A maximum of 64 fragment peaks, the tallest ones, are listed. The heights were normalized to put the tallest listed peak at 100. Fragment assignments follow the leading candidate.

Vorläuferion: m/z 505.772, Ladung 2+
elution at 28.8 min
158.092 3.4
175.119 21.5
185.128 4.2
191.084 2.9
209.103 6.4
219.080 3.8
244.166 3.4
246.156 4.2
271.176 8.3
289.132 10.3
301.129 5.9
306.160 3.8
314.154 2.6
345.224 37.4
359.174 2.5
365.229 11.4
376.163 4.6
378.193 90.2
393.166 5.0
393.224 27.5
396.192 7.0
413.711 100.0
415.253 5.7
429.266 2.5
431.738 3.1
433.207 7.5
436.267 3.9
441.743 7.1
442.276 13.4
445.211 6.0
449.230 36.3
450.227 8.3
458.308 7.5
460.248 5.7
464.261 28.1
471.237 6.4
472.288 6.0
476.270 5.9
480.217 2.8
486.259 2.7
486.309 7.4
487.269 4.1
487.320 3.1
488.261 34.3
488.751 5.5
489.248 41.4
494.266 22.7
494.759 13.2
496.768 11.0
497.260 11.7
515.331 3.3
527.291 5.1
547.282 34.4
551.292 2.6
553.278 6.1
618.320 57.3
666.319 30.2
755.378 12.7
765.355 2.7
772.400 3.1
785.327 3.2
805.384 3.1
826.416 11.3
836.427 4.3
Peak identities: 413.711: y8++ | 378.193: y7++ | 618.320: y6 | 345.224: y3 | 449.230: y9++ | 547.282: y5 | 666.319: b7 | 464.261: b5 | 393.224: b4 | 175.119: y1 | 755.378: y7 | 497.260: parent-NH3++ | 365.229: a4 | 826.416: y8 | 496.768: parent-H2O++ | 209.103: internal-AH | 460.248: y4 | 836.427: b9 | 246.156: y2 | 185.128: b2 | 436.267: a5 | 158.092: y1-NH3 | 551.292: b6
Candidate: IAAHASDVAR
Certainty: 0.99
Mods: none
Cleavages seen: 9 of 9
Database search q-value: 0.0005
Stretches of unproven order: none

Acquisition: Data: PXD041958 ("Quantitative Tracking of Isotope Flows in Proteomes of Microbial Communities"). Digested with trypsin. The instrument in this experiment was LTQ Orbitrap Velos; ions were fragmented by CID.